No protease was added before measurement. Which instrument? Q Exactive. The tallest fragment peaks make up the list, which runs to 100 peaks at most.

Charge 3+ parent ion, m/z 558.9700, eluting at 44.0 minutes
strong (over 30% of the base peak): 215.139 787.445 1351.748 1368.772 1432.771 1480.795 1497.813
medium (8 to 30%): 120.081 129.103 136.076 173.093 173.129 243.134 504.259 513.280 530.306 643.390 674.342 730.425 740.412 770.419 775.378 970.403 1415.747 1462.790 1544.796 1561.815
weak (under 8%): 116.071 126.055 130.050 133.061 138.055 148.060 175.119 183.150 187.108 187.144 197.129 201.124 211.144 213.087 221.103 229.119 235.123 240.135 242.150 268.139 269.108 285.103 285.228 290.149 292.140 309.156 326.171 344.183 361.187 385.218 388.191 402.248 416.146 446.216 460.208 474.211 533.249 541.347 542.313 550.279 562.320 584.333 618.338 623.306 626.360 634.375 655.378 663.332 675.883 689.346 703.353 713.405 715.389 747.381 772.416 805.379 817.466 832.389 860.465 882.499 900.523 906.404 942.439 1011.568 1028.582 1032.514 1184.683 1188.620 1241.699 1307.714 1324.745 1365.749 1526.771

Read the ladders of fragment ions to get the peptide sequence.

Precursor m/z 558.9700, charge 3+, neutral mass 1673.888 Da.

Stepping through the y ions from the C-terminus, beginning from water plus a proton (19.018):
y1 133.061: +114.043 = N
y3 402.248: +269.187 = a mass that would fit L/I + R
y4 530.306: +128.058 = Q
y5 643.390: +113.084 = L/I
y6 730.425: +87.035 = S
y7 787.445: +57.020 = G
y8 900.523: +113.078 = L/I
y9 1028.582: +128.059 = Q
y10 1184.683: +156.101 = R
y12 1432.771: +248.088 = a mass that would fit M(+15.99) + T
y13 1561.815: +129.044 = E
Remaining mass between the last y ion and MH+: 113.08 = L/I

In the b series, reading runs from the N-terminus and begins at a proton (1.007):
b2 243.134: +242.127 = a mass that would fit E + L/I, or K + N
b3 344.183: +101.049 = T
b ion 775.378: +431.195 = residues left unassigned
b ion 1032.514: +257.136 = a mass that would fit A + W, or E + K, or R + T

Across the two ladders, b 344.183 to the complement of y 1184.683: 147.04 = M(+15.99)

Combined: LETM[Oxidation]RQLGSLQ[269.187]N. These steps give only the mass of each gap. Read L as L or I.

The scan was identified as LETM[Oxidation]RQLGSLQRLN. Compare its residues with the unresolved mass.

269.187 Da is RL, whose residues add up to 269.185.
Peptide mass: 1673.888 Da (calculated).

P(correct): 99%
Assignments:
y12-CH4SO 1368.772
y13-CH4SO 1497.813
a2 215.139
y7 787.445
y12 1432.771
y12-NH3 1415.747
y13 1561.815
b2 243.134
y4 530.306
y6 730.425
y7-NH3 770.419
y5 643.390
b6 775.378
y13-NH3 1544.796
y4-NH3 513.280
y1 133.061
internal TM[Oxidation]RQ 533.249
y6-NH3 713.405
y5-NH3 626.360
y8 900.523
y10 1184.683
a6 747.381
y2-NH3 229.119
y3 402.248
b12^2 715.389
y10-NH3^2 584.333
y9 1028.582
y9-NH3 1011.568
b6^2 388.191
b3-H2O 326.171
b9 1032.514
b3 344.183
y3-NH3 385.218